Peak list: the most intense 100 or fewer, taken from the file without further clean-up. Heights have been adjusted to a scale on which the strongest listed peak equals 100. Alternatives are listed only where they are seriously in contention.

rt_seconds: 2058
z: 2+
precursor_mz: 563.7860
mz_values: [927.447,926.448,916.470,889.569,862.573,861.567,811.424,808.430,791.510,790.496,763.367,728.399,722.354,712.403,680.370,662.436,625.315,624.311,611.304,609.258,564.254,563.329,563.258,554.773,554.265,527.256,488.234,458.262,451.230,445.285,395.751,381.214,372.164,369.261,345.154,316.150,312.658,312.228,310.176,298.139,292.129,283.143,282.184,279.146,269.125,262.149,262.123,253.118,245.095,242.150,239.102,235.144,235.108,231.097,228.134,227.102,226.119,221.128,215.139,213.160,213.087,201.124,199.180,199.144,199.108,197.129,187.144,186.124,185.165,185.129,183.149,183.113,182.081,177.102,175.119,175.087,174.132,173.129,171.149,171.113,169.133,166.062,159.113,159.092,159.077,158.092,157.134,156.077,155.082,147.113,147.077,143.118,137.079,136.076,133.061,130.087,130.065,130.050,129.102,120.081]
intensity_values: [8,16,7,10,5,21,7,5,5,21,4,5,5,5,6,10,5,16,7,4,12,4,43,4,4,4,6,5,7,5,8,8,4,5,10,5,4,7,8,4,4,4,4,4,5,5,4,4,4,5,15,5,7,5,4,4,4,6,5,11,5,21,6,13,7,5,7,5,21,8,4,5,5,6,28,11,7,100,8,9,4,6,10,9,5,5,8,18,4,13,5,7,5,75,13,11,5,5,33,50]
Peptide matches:
1. SLDSLTEAYK, moderate
Observed mass: 1125.557 Da
Peak identities:
ion	m/z
y1-H2O	129.102
y1-NH3	130.087
Imm-Y	136.076
Imm-Y 13C	137.079
y1	147.113
a2	173.129
a2 13C	174.132
b2-H2O	183.113
b2	201.124
b3-H2O	298.139
y2	310.176
b3	316.150
y3	381.214
y5	611.304
y7	811.424
y8	926.448
y8 13C	927.447

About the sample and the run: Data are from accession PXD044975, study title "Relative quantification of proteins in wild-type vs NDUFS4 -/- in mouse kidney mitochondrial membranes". Material from Mus musculus was analysed. The study examines how loss of complex I subunit NDUFS4, in a mouse model of Leigh syndrome, affects complex I structure, assembly and function. This dataset gives label-free relative quantification of proteins in kidney mitochondrial membranes from wild-type and ndufs4 knockout littermates, with repeated injections of one sample per genotype. Sample conditions: material: kidney mitochondrial membranes; genotype: wild type; health: healthy; time: age 4-5 weeks. Proteins were digested with trypsin. Instrument and fragmentation method: Q Exactive HF, HCD.